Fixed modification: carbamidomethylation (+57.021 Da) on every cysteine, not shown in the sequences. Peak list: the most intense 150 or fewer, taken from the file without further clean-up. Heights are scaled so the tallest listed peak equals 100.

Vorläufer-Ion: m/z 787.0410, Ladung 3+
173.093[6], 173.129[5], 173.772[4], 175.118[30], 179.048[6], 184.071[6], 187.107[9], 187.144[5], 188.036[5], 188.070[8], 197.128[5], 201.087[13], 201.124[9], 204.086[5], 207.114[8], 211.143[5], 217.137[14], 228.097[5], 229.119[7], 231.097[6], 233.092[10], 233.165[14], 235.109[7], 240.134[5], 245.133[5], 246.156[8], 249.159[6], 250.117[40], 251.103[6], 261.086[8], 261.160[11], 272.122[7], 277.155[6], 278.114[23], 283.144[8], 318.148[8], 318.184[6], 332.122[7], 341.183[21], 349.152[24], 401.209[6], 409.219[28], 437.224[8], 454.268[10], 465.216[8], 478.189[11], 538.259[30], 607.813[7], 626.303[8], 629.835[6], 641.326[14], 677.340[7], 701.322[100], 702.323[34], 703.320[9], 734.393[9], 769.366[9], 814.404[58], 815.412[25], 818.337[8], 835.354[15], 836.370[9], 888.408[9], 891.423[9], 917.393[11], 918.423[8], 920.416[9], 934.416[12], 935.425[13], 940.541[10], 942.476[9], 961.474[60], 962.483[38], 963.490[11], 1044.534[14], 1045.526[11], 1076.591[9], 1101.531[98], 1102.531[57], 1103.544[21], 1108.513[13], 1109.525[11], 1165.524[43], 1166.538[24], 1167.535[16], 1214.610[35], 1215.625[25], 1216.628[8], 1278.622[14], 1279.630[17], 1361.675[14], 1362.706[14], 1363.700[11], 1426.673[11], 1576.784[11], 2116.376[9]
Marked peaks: 701.322 -> y(5), 1101.531 -> y(9)-CH4SO, 961.474 -> y(7), 814.404 -> y(6), 1102.531 -> y(9)-CH4SO M+1, 1165.524 -> y(9), 250.117 -> a(2), 962.483 -> y(7) M+1, 1214.610 -> y(10)-CH4SO, 702.323 -> y(5) M+1, 175.118 -> y(1), 538.259 -> y(4), 409.219 -> y(3), 815.412 -> y(6) M+1, 349.152 -> b(3), 278.114 -> b(2), 1279.630 -> y(10) M+1, 835.354 -> b(7), 1278.622 -> y(10), 1361.675 -> y(11)-CH4SO, 233.165 -> int(FL-CO), 201.087 -> int(AE), 1108.513 -> y(8), 935.425 -> b(8) M+1, 934.416 -> b(8), 261.160 -> int(FL), 1109.525 -> y(8) M+1, 963.490 -> y(7) M+2, 917.393 -> b(8)-NH3, 478.189 -> b(4), 465.216 -> int(FLGM(+15.99)), 626.303 -> b(11)²⁺, 261.086 -> b(2)-NH3, 318.148 -> int(LGM(+15.99)), 207.114 -> int(YA-CO), 246.156 -> y(2), 818.337 -> b(7)-NH3, 235.109 -> int(YA), 272.122 -> int(AEA), 332.122 -> b(3)-NH3, 173.093 -> int(AE-CO), 277.155 -> int(LY), 249.159 -> int(LY-CO)
Interpretation: NYAEAK(+43.01)DVFLGM(+15.99)FLYEYAR [90%]
Molecular formula: C109H155N25O32S; Mass error: +0.9 ppm; Bonds covered: 15 of 18; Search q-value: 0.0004; Protein: Albumin (ALB, P02768); Location: 342-360; Protein's organism: Homo sapiens; Measured neutral mass: 2358.101 Da

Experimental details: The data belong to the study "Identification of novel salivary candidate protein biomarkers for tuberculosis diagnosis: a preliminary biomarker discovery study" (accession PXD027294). The sample originates from Homo sapiens. Recorded for this sample: material: saliva. The digesting enzyme was trypsin. Data were collected with HCD fragmentation on Q Exactive.